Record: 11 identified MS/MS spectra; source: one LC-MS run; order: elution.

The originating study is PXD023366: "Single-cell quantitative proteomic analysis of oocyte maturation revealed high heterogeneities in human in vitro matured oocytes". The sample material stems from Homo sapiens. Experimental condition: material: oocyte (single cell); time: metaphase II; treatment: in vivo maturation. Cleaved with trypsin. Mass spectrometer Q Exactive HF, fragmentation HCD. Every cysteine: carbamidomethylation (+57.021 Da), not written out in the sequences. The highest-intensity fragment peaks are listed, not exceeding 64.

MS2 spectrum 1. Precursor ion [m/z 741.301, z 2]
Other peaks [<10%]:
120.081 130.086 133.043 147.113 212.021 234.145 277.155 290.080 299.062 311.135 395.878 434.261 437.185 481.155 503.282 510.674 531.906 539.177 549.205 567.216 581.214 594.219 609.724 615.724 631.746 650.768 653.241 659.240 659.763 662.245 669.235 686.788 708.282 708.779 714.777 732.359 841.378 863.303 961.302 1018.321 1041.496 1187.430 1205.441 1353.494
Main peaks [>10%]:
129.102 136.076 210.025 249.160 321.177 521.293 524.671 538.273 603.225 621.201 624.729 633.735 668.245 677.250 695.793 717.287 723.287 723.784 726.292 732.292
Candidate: YICENQDSISSK with a calcium ion in place of two protons (+37.947 Da) (unlocalised)
Confidence: fairly confident
Other candidates: n/a
Neutral mass: 1480.587 Da
Ions assigned: 129.102 [y1-H2O], 130.086 [y1-NH3], 133.043 [Imm-C(cam)], 136.076 [Imm-Y], 147.113 [y1], 234.145 [y2], 249.160 [a2], 277.155 [b2], 321.177 [y3], 434.261 [y4], 437.185 [b3], 503.282 [y5-H2O], 521.293 [y5], 594.219 [y10-H2O++], 603.225 [y10++], 659.763 [y11++], 732.292 [prec-H2O++], 961.302 [b7], 1187.430 [y10-H2O], 1205.441 [y10]

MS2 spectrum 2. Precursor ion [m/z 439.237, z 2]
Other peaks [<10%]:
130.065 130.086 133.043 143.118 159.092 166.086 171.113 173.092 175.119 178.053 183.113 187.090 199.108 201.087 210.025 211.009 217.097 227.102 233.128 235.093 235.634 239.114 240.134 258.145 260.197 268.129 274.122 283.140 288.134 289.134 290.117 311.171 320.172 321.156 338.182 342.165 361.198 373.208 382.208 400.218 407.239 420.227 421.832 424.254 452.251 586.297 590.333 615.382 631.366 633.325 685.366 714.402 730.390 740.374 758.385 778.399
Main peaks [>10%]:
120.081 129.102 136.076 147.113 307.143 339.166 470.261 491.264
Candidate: FS(-18.01)AVALCK
Confidence: fairly confident
Other candidates: n/a
Formula: C40H64N10O10S
Calculated monoisotopic mass: 876.4528 Da
Neutral mass: 876.459 Da
Ions assigned: 120.081 [Imm-F], 129.102 [y1-H2O], 130.086 [y1-NH3], 133.043 [Imm-C(cam)], 143.118 [int. AV-CO], 147.113 [y1], 171.113 [int. AV], 217.097 [b2], 240.134 [int. S(-18.01)AV], 274.122 [int. LC], 288.134 [b3], 289.134 [y2-H2O], 290.117 [y2-NH3], 307.143 [y2], 311.171 [int. S(-18.01)AVA], 420.227 [y3], 491.264 [y4], 590.333 [y5], 730.390 [y7]

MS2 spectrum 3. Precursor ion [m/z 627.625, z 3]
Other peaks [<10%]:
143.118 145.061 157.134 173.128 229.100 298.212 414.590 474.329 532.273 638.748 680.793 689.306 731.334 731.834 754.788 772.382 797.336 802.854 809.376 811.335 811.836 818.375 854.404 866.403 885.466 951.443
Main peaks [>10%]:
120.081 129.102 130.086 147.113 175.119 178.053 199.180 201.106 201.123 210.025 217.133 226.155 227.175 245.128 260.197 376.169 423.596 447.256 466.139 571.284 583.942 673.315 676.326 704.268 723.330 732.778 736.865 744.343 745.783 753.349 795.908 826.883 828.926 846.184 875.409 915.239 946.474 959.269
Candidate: MPFPVNHGASSEDTLLK, carrying a potassium ion in place of a proton (+37.956 Da) at an undetermined site
Confidence: fairly confident
Other candidates: n/a
Neutral mass: 1879.853 Da
Ions assigned: 120.081 [Imm-F], 129.102 [y1-H2O], 130.086 [y1-NH3], 147.113 [y1], 201.106 [a2], 229.100 [b2], 260.197 [y2], 376.169 [b3], 474.329 [y4], 583.942 [y16+++], 704.268 [b13++], 744.343 [y14-H2O++], 745.783 [b14-H2O++], 753.349 [y14++], 754.788 [b14++], 811.335 [b15++], 811.836 [b15++ M+1], 818.375 [y15-NH3++], 826.883 [y15++], 866.403 [y16-H2O++], 875.409 [y16++], 951.443 [b9]

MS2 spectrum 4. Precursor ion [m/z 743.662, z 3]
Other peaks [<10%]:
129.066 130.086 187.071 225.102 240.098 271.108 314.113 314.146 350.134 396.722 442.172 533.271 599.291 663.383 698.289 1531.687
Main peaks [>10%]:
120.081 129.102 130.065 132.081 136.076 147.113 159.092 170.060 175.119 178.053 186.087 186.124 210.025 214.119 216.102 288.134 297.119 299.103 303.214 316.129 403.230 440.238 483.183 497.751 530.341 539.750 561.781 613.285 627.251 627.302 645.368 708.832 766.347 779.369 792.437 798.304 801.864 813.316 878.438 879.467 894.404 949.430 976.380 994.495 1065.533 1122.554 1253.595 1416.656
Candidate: W(+15.99)EQGQAD(-18.01)YMGADSFDNIKR
Confidence: fairly confident
Other candidates: n/a
Formula: C96H137N27O33S
Calculated monoisotopic mass: 2227.9593 Da
Neutral mass: 2227.964 Da
Ions assigned: 120.081 [Imm-F], 129.066 [int. GA], 136.076 [Imm-Y], 159.092 [Imm-W], 175.119 [y1], 186.087 [int. QG], 187.071 [int. AD], 297.119 [int. QAD(-18.01)], 303.214 [y2], 314.113 [b2-H2O], 314.146 [int. QGQ], 350.134 [int. DSF], 396.722 [y6++], 440.238 [y7++], 442.172 [b3-H2O], 497.751 [y8++], 530.341 [y4], 533.271 [y9++], 561.781 [y10++], 627.251 [b5-H2O], 627.302 [y11++], 645.368 [y5], 698.289 [b6-H2O], 708.832 [y12++], 792.437 [y6], 813.316 [b7], 879.467 [y7], 949.430 [y17++], 976.380 [b8], 994.495 [y8], 1065.533 [y9], 1122.554 [y10], 1253.595 [y11], 1416.656 [y12]

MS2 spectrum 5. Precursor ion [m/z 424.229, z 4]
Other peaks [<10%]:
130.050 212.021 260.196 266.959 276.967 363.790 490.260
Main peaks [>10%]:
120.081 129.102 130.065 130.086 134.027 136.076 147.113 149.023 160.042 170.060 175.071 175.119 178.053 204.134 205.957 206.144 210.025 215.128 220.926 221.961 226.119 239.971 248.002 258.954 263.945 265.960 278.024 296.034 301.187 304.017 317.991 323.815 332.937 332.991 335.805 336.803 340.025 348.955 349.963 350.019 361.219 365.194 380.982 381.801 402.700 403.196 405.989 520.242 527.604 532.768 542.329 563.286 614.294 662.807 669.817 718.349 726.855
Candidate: LKPQYLEELPGQLK with a potassium ion in place of a proton (+37.956 Da); the site is not settled
Confidence: fairly confident
Other candidates: n/a
Neutral mass: 1692.887 Da
Ions assigned: 129.102 [y1-H2O], 130.086 [y1-NH3], 136.076 [Imm-Y], 147.113 [y1], 260.196 [y2], 402.700 [y7-H2O++], 403.196 [y7-NH3++], 520.242 [b8++], 527.604 [y13+++], 532.768 [y9++], 542.329 [y5], 614.294 [y10++], 669.817 [y11-NH3++], 718.349 [y12-NH3++], 726.855 [y12++]

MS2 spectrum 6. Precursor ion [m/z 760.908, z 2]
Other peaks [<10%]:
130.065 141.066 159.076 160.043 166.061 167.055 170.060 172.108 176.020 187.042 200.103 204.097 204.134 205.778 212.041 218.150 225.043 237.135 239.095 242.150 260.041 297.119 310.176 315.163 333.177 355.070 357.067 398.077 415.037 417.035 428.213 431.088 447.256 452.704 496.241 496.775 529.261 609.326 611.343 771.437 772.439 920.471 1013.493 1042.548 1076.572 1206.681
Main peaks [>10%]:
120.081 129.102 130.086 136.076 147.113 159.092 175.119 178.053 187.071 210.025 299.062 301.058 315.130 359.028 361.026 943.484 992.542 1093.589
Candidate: N(+0.98)AQITPGVQHLWR
Confidence: confident
Other candidates: n/a
Formula: C68H105N21O19
Calculated monoisotopic mass: 1519.7896 Da
Neutral mass: 1519.801 Da
Ions assigned: 159.076 [a2], 159.092 [Imm-W], 175.119 [y1], 187.071 [b2], 297.119 [b3-H2O], 315.130 [b3], 428.213 [b4], 496.775 [y8++], 529.261 [b5], 611.343 [y4], 992.542 [y8], 1076.572 [y9-NH3], 1093.589 [y9], 1206.681 [y10]

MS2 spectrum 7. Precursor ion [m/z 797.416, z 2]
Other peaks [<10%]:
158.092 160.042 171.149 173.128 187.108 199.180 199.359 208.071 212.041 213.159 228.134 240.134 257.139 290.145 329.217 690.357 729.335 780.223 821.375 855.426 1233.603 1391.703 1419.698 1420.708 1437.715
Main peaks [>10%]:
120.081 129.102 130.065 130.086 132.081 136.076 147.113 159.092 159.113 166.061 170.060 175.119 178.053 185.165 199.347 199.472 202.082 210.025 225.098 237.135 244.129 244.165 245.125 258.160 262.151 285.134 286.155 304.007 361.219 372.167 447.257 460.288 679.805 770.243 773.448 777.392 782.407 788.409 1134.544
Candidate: SVGLANQELAEVVSR with a sodium ion in place of a proton (+21.982 Da) (unlocalised)
Confidence: fairly confident
Other candidates: n/a
Neutral mass: 1592.817 Da
Ions assigned: 158.092 [y1-NH3], 159.113 [a2], 175.119 [y1], 187.108 [b2], 244.129 [b3], 245.125 [y2-NH3], 262.151 [y2], 361.219 [y3], 460.288 [y4], 773.448 [y7], 788.409 [prec-H2O++], 821.375 [b8], 1134.544 [b11], 1233.603 [b12], 1419.698 [b14], 1420.708 [b14 M+1]

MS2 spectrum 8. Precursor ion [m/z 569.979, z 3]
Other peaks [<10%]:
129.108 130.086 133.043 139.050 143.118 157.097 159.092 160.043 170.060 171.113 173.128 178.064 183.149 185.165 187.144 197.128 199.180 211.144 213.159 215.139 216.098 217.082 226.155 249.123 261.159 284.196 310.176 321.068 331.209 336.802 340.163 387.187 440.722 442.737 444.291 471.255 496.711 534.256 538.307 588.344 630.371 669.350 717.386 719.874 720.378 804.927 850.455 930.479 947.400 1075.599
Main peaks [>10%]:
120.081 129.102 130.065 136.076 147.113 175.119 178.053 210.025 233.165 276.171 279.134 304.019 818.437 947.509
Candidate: VGLTDFKPGYWIGVR
Confidence: confident
Other candidates: n/a
Formula: C82H122N20O20
Calculated monoisotopic mass: 1706.9144 Da
Neutral mass: 1706.915 Da
Ions assigned: 120.081 [Imm-F], 129.102 [a2], 136.076 [Imm-Y], 143.118 [int. GL-CO], 157.097 [b2], 159.092 [Imm-W], 171.113 [int. GL], 175.119 [y1], 187.144 [int. LT-CO], 197.128 [int. LT-H2O], 215.139 [int. LT], 217.082 [int. TD], 226.155 [int. KP], 276.171 [int. FK], 331.209 [y3], 387.187 [int. GLTD], 444.291 [y4], 538.307 [y9++], 630.371 [y5], 669.350 [y11++], 719.874 [y12++], 804.927 [y14++], 850.455 [y7], 930.479 [y8-NH3], 947.509 [y8], 1075.599 [y9]

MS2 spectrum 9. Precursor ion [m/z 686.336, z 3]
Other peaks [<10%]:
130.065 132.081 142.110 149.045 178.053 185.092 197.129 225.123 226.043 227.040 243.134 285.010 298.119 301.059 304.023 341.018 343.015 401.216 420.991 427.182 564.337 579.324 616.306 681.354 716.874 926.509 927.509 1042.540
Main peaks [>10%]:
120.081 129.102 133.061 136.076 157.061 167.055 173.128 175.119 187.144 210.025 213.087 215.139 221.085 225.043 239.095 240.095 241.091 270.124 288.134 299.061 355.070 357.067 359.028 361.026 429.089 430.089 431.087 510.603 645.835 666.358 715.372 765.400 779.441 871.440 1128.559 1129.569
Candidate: EWPDPAAPITEIVSQPER + a sodium ion in place of a proton (+21.982 Da) (site open)
Confidence: fairly confident
Other candidates: n/a
Neutral mass: 2055.986 Da
Ions assigned: 175.119 [y1], 288.134 [a2], 298.119 [b2-H2O], 401.216 [y3], 616.306 [y5], 645.835 [y11++], 681.354 [y12++], 715.372 [y6], 716.874 [y13++], 765.400 [y14++], 871.440 [y16++]

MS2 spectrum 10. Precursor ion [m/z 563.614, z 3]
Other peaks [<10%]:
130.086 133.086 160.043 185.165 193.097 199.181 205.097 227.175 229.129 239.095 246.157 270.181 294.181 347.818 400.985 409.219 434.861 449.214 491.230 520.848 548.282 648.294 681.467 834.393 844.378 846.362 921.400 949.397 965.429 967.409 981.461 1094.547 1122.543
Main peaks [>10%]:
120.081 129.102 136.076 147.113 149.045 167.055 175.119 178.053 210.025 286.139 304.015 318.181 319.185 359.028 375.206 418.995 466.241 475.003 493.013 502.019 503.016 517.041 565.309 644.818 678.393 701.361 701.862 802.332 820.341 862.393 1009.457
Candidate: DGLLPENTFIVGYAR with an aluminium ion in place of three protons (+23.958 Da); the site is not settled
Confidence: fairly confident
Other candidates: n/a
Neutral mass: 1687.820 Da
Ions assigned: 120.081 [Imm-F], 136.076 [Imm-Y], 175.119 [y1], 199.181 [int. LL-CO], 227.175 [int. LL], 229.129 [y2-NH3], 246.157 [y2], 270.181 [int. IVG], 286.139 [b3], 409.219 [y3], 449.214 [y4-NH3], 466.241 [y4], 548.282 [y5-NH3], 565.309 [y5], 678.393 [y6], 846.362 [b8-H2O]

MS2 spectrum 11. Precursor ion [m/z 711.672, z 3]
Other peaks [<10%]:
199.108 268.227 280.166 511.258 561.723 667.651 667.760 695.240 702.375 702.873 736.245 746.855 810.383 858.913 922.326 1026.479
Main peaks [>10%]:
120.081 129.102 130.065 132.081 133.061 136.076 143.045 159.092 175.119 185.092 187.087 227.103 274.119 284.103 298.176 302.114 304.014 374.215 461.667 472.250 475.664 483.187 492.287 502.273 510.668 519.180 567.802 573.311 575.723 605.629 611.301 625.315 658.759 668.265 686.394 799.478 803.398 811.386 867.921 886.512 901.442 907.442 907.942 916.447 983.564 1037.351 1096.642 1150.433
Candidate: DWPELQDDIPSILAQAQR with a potassium ion in place of a proton (+37.956 Da) (unlocalised)
Confidence: fairly confident
Other candidates: n/a
Neutral mass: 2131.994 Da
Ions assigned: 159.092 [Imm-W], 175.119 [y1], 185.092 [int. PS], 199.108 [int. PE-CO], 227.103 [int. PE], 274.119 [a2], 280.166 [int. IPS-H2O], 284.103 [b2-H2O], 298.176 [int. IPS], 302.114 [b2], 374.215 [y3], 492.287 [y9++], 502.273 [y4], 573.311 [y5], 611.301 [y16+++], 686.394 [y6], 746.855 [y13++], 799.478 [y7], 803.398 [y14++], 858.913 [y15-H2O++], 867.921 [y15++], 886.512 [y8], 907.442 [y16-H2O++], 907.942 [y16-NH3++], 916.447 [y16++], 922.326 [b7], 983.564 [y9], 1037.351 [b8], 1096.642 [y10], 1150.433 [b9]